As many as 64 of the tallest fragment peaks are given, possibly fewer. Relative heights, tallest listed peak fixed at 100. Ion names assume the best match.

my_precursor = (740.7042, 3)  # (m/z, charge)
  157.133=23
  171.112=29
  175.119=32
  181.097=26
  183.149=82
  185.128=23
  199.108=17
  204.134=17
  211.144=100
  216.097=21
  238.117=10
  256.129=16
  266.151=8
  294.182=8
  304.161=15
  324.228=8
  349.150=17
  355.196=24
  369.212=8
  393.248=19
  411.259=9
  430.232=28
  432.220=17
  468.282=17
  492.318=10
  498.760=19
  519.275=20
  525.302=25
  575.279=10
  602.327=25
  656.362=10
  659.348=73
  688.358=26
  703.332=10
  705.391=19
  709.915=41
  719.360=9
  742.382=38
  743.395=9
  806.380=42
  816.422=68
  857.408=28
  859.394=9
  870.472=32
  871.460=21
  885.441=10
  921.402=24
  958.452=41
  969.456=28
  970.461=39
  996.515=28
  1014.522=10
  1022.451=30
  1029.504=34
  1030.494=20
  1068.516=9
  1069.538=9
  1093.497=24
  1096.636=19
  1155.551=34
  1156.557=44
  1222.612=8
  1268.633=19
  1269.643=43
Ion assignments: y1 at 175.12; y2 at 304.16; y3 at 432.22; y5 at 602.33; y6 at 659.35; y7 at 806.38; y8 at 921.40; y9 at 1022.45; y10 at 1093.50; b2 at 211.14; b4 at 369.21; b5 at 468.28; b6 at 525.30; b7 at 688.36; b8 at 816.42; b10 at 1014.52; y7-64 at 742.38; y8-64 at 857.41; y9-64 at 958.45; b10-18 at 996.52; a2 at 183.15; int. LA-28 at 157.13; int. AV at 171.11; int. PT-18 at 181.10; int. LA at 185.13; int. PT at 199.11; int. PSA-18 at 238.12; int. PSA at 256.13; int. GYQ at 349.15; int. PSAV at 355.20; int. PSAVGY at 575.28
Proposed sequence: IPSAVGYQPTLATDM(ox)GGLQER
Probability correct: 99%
Chemical formula: C95H154N26O33S
Calculated monoisotopic mass: 2219.0892 Da
Precursor mass error: +0.7 ppm
Explained intensity: 60%
Cleavages seen: 16 of 20
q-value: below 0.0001
Source protein: ATP synthase subunit beta (PANT1444_LOCUS20575, A0A7S0I4T9)
Residues: 292-312
Taxon: Phaeocystis antarctica
Residues whose order the peaks leave open: I1-P2, S3-A4, P9-T10, G17-L18

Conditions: The specimen is from Phaeocystis antarctica. Digestion protease: trypsin. MS used: Q Exactive.